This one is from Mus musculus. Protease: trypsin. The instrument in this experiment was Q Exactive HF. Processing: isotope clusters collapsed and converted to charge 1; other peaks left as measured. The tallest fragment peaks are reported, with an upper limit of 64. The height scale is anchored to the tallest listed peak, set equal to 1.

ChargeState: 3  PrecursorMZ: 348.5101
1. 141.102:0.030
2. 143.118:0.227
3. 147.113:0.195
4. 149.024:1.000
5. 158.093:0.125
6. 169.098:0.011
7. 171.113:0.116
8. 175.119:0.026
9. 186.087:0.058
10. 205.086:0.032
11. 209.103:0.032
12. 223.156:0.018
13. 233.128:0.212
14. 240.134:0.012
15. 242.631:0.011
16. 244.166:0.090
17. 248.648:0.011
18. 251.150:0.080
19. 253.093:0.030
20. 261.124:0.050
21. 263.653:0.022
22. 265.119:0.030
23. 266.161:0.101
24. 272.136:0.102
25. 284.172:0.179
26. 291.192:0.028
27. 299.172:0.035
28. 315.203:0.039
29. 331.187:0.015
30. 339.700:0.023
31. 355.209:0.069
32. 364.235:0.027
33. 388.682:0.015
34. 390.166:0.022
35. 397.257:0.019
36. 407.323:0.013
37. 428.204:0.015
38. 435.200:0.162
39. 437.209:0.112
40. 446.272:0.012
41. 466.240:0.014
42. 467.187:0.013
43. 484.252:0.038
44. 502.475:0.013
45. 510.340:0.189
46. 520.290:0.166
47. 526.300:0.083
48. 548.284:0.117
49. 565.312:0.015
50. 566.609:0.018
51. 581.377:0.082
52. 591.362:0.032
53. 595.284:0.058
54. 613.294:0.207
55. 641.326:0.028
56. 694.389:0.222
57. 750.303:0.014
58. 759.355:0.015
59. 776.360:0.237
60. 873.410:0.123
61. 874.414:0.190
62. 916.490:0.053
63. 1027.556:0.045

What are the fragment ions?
[(147.113, "y1"), (284.172, "y2"), (355.209, "y3"), (484.252, "y4"), (242.631, "y4++"), (613.294, "y5"), (776.360, "y6"), (388.682, "y6++"), (873.410, "y7"), (437.209, "y7++"), (171.113, "b2"), (266.161, "y2-H2O"), (466.240, "y4-H2O"), (595.284, "y5-H2O"), (428.204, "y7-H2O++"), (143.118, "a2"), (390.166, "internal PYE"), (467.187, "internal EEAH")]

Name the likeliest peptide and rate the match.
VAPYEEAHK, confident

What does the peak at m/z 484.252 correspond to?
The peak at m/z 484.252 is y4: the last 4 residues (EAHK), charge 1+.